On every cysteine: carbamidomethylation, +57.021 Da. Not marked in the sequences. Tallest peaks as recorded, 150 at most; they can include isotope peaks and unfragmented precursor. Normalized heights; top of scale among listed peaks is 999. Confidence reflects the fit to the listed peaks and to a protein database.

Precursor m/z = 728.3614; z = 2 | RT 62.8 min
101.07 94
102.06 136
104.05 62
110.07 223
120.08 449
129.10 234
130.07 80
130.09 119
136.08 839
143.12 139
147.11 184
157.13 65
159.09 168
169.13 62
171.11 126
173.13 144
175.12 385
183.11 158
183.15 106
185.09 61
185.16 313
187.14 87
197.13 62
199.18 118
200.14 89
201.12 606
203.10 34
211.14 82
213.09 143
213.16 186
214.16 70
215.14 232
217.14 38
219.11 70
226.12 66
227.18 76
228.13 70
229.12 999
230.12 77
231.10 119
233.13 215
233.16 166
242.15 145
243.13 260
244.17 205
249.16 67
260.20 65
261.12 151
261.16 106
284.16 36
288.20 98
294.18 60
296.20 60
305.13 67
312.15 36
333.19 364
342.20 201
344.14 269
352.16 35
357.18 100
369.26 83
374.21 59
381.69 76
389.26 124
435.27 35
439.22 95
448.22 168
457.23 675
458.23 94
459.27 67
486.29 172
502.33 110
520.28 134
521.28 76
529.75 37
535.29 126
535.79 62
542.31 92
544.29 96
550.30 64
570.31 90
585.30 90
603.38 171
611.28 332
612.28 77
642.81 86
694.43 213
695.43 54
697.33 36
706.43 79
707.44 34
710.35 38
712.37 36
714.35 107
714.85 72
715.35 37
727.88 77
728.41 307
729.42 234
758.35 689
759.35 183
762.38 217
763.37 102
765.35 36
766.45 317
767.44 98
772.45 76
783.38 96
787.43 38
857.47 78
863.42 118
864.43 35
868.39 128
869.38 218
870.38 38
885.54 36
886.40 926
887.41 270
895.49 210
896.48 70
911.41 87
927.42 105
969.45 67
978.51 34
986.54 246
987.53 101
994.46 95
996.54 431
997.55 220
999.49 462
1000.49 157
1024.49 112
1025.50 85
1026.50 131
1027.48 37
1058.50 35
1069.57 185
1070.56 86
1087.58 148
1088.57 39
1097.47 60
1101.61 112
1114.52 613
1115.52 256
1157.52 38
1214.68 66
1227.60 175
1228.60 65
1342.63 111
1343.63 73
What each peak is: 175.12: y1; 333.19: y3; 448.22: y4; 611.28: y5; 758.35: y6; 886.40: y7; 999.49: y8; 1114.52: y9; 1227.60: y10; 1342.63: y11; 229.12: b2; 342.20: b3; 457.23: b4; 570.31: b5; 868.39: y7-H2O; 869.38: y7-NH3; 439.22: b4-H2O; 201.12: a2; 214.16: IQ-CO internal; 242.15: IQ internal; 344.14: DID internal; 357.18: DIQ internal; 101.07: immonium Q; 120.08: immonium F; 136.08: immonium Y; 458.23: b4 M+1; 612.28: y5 M+1; 759.35: y6 M+1; 870.38: y7-NH3 M+1; 887.41: y7 M+1; 1000.49: y8 M+1; 1115.52: y9 M+1; 1228.60: y10 M+1; 1343.63: y11 M+1
Proposed peptide: LDIDIQFYDSAR
Reliability: near certain, 99%
Not ruled out: -
Formula: C65H98N16O22 | Mass error: +2.8 ppm | Intensity explained: 45% | Cleavages seen: 10 of 11 | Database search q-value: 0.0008 | Taxon: Psylliodes chrysocephalus | Precursor neutral mass: 1454.708 Da | Order not fixed by the main ion series: S10-A11

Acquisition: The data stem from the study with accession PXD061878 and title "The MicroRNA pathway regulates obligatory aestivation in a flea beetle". Sample source (organism): Psylliodes chrysocephalus. The sample: material: whole body, adult females (pool of 4). The digest was prepared with trypsin. The instrument in this experiment was Q Exactive; ions were fragmented by HCD.